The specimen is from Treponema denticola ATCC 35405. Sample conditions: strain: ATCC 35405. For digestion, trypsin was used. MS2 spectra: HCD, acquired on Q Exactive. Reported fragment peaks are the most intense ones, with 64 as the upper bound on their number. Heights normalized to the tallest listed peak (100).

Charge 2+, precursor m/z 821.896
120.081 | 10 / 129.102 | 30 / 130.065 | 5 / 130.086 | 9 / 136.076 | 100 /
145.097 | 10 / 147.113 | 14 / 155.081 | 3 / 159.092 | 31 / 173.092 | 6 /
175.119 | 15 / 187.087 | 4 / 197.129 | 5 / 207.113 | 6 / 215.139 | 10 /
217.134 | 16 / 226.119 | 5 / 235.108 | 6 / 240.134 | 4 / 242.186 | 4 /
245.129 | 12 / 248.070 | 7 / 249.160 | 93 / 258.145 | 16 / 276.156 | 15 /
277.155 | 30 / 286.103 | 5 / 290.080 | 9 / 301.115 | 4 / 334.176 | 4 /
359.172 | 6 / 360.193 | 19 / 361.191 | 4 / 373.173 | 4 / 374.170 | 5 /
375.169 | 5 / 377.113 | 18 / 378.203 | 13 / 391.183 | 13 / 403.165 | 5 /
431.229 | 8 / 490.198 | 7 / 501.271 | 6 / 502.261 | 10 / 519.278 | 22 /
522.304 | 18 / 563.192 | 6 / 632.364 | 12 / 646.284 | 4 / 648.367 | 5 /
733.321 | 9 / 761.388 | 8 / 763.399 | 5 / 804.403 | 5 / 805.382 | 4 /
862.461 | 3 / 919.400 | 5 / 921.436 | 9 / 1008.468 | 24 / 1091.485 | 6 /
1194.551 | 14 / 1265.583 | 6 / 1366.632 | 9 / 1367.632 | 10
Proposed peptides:
#1 YITAWSC[+57.0215]EIKDEK - secure, 99%
Mods: carbamidomethylation on C7; Backbone bonds with an ion: 10 of 12; Observed mass: 1641.777 Da
Annotated peaks:
y1 147.113
y2 276.156
y3 391.183
y4 519.278
y5 632.364
y7 921.436
y8 1008.468
y9 1194.551
y10 1265.583
y11 1366.632
b2 277.155
b3 378.203
b11 1367.632
y1-H2O 129.102
y1-NH3 130.086
y2-H2O 258.145
y3-H2O 373.173
y4-H2O 501.271
b3-H2O 360.193
b4-H2O 431.229
a2 249.160
internal TA-CO 145.097
internal TA-H2O 155.081
internal TA 173.092
internal IT-H2O 197.129
internal IT 215.139
internal IK 242.186
internal SC[+57.0215] 248.070
internal C[+57.0215]E 290.080
internal TAW 359.172
internal SC[+57.0215]E 377.113
internal C[+57.0215]EI 403.165
internal SC[+57.0215]EI 490.198
internal WSC[+57.0215]E 563.192
immonium Y 136.076
immonium W 159.092